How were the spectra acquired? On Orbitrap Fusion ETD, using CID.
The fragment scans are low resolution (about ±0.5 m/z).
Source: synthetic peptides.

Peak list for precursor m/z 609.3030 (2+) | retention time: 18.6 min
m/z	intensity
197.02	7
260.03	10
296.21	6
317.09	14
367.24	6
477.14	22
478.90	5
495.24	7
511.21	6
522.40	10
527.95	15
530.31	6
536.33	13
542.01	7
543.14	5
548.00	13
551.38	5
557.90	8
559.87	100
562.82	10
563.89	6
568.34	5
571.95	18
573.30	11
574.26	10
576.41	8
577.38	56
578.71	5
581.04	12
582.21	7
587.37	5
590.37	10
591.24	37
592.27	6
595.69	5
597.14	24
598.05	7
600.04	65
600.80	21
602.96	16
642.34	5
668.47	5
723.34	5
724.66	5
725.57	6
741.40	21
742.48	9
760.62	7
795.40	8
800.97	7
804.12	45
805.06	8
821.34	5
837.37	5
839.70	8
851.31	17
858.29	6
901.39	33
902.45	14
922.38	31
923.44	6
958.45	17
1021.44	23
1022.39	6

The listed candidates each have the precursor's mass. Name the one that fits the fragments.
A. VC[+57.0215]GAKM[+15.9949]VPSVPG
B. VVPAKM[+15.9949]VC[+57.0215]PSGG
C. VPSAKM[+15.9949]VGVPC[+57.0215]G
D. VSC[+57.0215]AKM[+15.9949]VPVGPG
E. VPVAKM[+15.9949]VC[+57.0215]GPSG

Selected: E, VPVAKM[+15.9949]VC[+57.0215]GPSG. Per candidate, the matched b and y ions number 6 for A, 15 for B, 5 for C, 3 for D and 20 for E.

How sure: 0.99
Marked peaks:
b2: 197.02
y3: 260.03
b3: 296.21
y4: 317.09
b4: 367.24
y5: 477.14
b5: 495.24
y10^2+: 511.21
y11^2+: 559.87
b11^2+: 571.95
parent-18^2+: 600.04
b6: 642.34
b7: 741.40
b7 isotope: 742.48
y8: 851.31
b8: 901.39
b8 isotope: 902.45
y9: 922.38
y9 isotope: 923.44
b9: 958.45
y10: 1021.44
y10 isotope: 1022.39